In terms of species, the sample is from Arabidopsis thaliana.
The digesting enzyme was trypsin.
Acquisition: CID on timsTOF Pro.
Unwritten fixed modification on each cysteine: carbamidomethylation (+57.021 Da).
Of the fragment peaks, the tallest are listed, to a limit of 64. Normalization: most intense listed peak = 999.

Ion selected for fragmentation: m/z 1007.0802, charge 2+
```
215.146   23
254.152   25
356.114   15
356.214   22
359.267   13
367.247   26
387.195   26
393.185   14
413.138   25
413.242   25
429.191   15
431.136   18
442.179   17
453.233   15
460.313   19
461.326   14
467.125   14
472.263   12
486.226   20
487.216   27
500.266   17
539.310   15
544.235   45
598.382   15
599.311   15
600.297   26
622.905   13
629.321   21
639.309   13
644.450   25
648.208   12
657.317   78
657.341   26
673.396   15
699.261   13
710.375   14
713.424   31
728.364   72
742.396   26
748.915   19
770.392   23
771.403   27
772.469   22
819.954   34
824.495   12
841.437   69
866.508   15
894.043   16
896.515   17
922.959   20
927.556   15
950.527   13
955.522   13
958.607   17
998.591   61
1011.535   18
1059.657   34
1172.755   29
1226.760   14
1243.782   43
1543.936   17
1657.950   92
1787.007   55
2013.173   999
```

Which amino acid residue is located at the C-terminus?
Residue: lysine (K).

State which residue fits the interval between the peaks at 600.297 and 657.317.
The spacing of 57.020 matches glycine (G), whose residue mass is 57.021.

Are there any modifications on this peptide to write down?
No reportable modification.

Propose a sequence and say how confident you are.
ILEDEGIAITADKIATLVK, probability 0.99

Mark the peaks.
b3+ = 356.214, y3+ = 359.267, b4-H2O+ = 453.233, y4+ = 460.313, b5+ = 600.297, a6+ = 629.321, b6-H2O+ = 639.309, y6+ = 644.450, b6+ = 657.317, b7+ = 770.392, b8+ = 841.437, y18++ = 950.527, y9+ = 958.607, precursor-NH3++ = 998.591, y10+ = 1059.657, y11+ = 1172.755, y12-NH3+ = 1226.760, y12+ = 1243.782, y16+ = 1657.950, y17+ = 1787.007, precursor+ = 2013.173